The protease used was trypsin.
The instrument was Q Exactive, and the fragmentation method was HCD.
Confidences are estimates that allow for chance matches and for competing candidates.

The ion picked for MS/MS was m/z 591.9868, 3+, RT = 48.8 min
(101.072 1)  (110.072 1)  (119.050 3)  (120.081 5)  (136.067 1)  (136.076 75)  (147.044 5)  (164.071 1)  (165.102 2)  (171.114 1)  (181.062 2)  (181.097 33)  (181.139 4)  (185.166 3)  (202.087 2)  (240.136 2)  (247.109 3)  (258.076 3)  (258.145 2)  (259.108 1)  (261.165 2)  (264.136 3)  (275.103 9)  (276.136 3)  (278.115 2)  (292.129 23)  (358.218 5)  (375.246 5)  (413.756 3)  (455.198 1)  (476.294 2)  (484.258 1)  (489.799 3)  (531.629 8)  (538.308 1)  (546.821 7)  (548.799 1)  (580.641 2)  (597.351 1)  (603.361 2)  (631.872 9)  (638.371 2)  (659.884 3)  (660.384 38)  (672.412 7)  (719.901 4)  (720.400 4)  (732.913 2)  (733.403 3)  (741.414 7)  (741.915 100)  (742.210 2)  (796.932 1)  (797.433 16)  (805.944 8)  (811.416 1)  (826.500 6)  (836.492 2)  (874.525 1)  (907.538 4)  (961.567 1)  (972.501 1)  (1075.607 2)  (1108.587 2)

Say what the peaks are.
m/z 181.14: y1
m/z 375.25: y3
m/z 476.29: y4
m/z 672.41: y6
m/z 489.80: y9++
m/z 546.82: y10++
m/z 603.36: y11++
m/z 631.87: y12++
m/z 660.38: y13++
m/z 741.92: y14++
m/z 805.94: y15++
m/z 292.13: b2
m/z 455.20: b3
m/z 261.17: y2-NH3
m/z 358.22: y3-NH3
m/z 874.53: y8-NH3
m/z 961.57: y9-NH3
m/z 1075.61: y10-NH3
m/z 538.31: y10-NH3++
m/z 732.91: y14-H2O++
m/z 733.40: y14-NH3++
m/z 796.93: y15-H2O++
m/z 797.43: y15-NH3++
m/z 275.10: b2-NH3
m/z 264.14: a2
m/z 171.11: internal-GL
m/z 278.12: internal-YGG
m/z 101.07: imm(Q)
m/z 136.08: imm(Y)

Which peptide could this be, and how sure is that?
YQYGGLNSGR(+6.02)PVTPPR(+6.02) (99%)

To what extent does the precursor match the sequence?
The theoretical m/z is 591.9860, which gives an error of +1.4 ppm.

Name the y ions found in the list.
y1, y3, y4, y6, y9, y10, y11, y12, y13, y14 and y15.